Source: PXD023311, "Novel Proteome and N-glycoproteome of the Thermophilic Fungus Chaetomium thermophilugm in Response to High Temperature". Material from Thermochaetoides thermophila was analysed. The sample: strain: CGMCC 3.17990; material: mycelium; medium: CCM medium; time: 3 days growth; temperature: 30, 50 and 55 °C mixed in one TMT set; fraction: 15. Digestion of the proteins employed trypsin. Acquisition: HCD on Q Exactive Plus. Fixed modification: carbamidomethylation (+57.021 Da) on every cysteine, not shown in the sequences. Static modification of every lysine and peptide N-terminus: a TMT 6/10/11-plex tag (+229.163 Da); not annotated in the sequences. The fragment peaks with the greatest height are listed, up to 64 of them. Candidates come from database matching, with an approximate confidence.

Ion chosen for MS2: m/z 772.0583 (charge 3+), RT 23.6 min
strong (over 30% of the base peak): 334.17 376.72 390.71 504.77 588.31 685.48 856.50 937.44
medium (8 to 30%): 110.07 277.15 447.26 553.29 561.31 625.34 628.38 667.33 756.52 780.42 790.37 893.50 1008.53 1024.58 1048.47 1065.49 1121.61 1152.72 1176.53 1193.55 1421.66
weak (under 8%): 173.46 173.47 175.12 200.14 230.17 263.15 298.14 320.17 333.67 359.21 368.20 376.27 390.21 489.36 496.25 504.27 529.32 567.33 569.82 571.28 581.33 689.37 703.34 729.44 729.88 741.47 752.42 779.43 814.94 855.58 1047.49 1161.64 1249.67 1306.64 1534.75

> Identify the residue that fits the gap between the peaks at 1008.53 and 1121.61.
The gap amounts to 113.08; the matching residue is leucine or isoleucine (L/I) at residue mass 113.08.

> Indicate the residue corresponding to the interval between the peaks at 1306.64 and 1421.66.
Gap 115.02: aspartate (D), residue mass 115.03.

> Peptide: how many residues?
Peptide length = 18 residues.

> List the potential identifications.
EGHNILDLQQFSDPTSQR (prob. 99%)

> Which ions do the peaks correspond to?
110.07 imm H, 175.12 y1, 230.17 cleaved tag, 277.15 b3++, 334.17 b4++, 359.21 b1, 390.21 y3, 390.71 b5++, 447.26 b6++, 496.25 b7-NH3++, 504.77 b7++, 553.29 b3, 561.31 b8++, 571.28 y5-NH3, 588.31 y5, 625.34 b9++, 667.33 b4, 689.37 b10++, 703.34 y6, 752.42 a5, 780.42 b5, 790.37 y7, 893.50 b6, 937.44 y8, 1008.53 b7, 1047.49 y9-H2O, 1048.47 y9-NH3, 1065.49 y9, 1121.61 b8, 1176.53 y10-NH3, 1193.55 y10, 1249.67 b9, 1306.64 y11, 1421.66 y12, 1534.75 y13
Probably co-isolated: EAVVIDPAHPAEVAPVLK (3+), giving 376.27 y1, 489.36 y2, 529.32 b3, 628.38 b4, 685.48 y4, 741.47 b5, 756.52 y5, 855.58 y6, 856.50 b6, 1024.58 b8, 1152.72 y9, 1161.64 b9